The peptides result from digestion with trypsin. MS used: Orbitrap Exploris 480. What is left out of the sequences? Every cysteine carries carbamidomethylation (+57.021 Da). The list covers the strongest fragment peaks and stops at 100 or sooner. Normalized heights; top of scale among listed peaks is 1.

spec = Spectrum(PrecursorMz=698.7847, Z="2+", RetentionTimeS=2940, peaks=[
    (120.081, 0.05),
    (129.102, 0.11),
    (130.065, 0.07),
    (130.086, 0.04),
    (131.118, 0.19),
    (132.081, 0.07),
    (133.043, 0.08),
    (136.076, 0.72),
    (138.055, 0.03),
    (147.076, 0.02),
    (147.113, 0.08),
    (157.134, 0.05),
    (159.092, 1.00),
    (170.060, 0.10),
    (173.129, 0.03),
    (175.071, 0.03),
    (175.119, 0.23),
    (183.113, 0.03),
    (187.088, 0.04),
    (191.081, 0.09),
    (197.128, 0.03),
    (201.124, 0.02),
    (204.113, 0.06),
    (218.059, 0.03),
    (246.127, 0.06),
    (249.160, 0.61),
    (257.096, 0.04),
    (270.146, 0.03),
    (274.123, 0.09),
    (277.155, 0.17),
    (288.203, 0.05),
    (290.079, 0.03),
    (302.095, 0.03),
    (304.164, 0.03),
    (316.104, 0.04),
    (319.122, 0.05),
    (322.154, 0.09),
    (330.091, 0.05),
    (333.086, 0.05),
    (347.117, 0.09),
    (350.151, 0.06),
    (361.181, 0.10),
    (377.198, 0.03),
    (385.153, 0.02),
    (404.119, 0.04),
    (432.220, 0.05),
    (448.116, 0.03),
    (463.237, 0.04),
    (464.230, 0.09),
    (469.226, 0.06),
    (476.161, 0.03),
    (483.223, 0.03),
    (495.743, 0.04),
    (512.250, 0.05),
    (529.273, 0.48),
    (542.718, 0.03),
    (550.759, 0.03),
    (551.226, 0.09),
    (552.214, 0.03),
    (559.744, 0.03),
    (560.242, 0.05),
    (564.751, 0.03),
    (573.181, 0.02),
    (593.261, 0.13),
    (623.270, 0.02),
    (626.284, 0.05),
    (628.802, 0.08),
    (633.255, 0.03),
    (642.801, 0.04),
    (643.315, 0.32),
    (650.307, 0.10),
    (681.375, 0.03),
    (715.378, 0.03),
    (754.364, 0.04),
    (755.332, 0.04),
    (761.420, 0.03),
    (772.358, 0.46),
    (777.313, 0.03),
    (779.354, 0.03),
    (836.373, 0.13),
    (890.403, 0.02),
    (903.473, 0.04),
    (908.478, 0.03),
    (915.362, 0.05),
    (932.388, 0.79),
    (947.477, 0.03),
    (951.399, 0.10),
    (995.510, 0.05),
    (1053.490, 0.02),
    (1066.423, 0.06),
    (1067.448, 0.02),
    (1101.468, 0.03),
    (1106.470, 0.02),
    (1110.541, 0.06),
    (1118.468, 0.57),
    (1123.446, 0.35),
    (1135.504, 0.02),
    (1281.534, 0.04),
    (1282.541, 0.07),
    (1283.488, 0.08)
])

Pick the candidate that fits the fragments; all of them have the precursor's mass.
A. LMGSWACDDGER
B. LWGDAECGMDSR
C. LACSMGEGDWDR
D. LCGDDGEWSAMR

Final answer: D, LCGDDGEWSAMR. Totals of matched b and y ions: 4 for A, 2 for B, 3 for C and 11 for D.

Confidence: 99%
Explained peaks: Imm-C(cam) 133.043, Imm-W 159.092, y1 175.119, a2 246.127, b2 274.123, int. CGD 333.086, y3 377.198, int. CGDD 448.116, y4 464.230, y5 650.307, y6 779.354, y7 836.373, y8 951.399, y9 1066.423, y10 1123.446, y11 1283.488
Probable second peptide in the scan: LYWCENPAGER (2+, m/z 697.81): b2 277.155, y2 304.164, y3 361.181, y4 432.220, b3 463.237, y5 529.273, b4 623.270, y6 643.315, y7 772.358, y8 932.388, y9 1118.468, y10 1281.534